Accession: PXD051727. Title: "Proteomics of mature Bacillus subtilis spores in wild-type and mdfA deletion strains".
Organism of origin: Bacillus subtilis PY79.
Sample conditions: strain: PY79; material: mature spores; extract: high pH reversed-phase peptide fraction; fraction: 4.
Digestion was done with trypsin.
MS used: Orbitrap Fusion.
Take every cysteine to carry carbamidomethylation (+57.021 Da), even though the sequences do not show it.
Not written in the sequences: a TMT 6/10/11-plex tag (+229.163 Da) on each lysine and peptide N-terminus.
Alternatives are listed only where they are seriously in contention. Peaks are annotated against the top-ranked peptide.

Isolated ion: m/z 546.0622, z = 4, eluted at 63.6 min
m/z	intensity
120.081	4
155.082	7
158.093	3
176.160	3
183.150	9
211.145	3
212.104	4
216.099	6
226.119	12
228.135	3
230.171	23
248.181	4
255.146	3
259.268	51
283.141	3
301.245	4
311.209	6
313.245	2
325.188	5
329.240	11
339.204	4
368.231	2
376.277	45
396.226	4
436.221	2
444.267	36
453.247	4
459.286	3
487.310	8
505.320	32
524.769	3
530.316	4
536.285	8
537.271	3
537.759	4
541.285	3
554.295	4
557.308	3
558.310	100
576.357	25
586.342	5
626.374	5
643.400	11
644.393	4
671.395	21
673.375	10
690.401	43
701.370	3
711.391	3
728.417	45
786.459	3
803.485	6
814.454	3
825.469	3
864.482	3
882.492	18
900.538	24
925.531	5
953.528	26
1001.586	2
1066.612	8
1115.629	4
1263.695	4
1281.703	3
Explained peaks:
  155.08 GP internal
  183.15 PI-CO internal
  211.15 PI internal
  212.10 GPG internal
  216.10 NT internal
  226.12 PGA internal
  228.14 NI internal
  230.17 whole tag
  283.14 GPGA internal
  301.25 a1
  325.19 PIN internal
  329.24 b1
  339.20 PGAI internal
  376.28 y1
  396.23 PINA internal
  444.27 b2
  453.25 PGAIN internal
  487.31 y2-H2O
  505.32 y2
  530.32 a3
  541.29 b3-NH3
  554.30 PGAINT internal
  558.31 b3
  576.36 y3
  643.40 a4
  671.40 b4
  673.38 y4-NH3
  690.40 y4
  711.39 b5-NH3
  728.42 b5
  786.46 y5-NH3
  803.49 y5
  825.47 b6
  864.48 b7-H2O
  882.49 b7
  900.54 y6
  925.53 a8
  953.53 b8
  1001.59 y7
  1066.61 b9
  1115.63 y8
  1263.70 b11-H2O
  1281.70 b11
Candidates, best first: {"VN(deam)NIGPGAINTPINAEK": "fairly high"}
Modified residues: deamidation on N2
Monoisotopic mass: 2180.2207 Da
Mass error: -0.5 ppm
Cleavages seen: 16 of 16
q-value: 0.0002
Observed mass: 2180.220 Da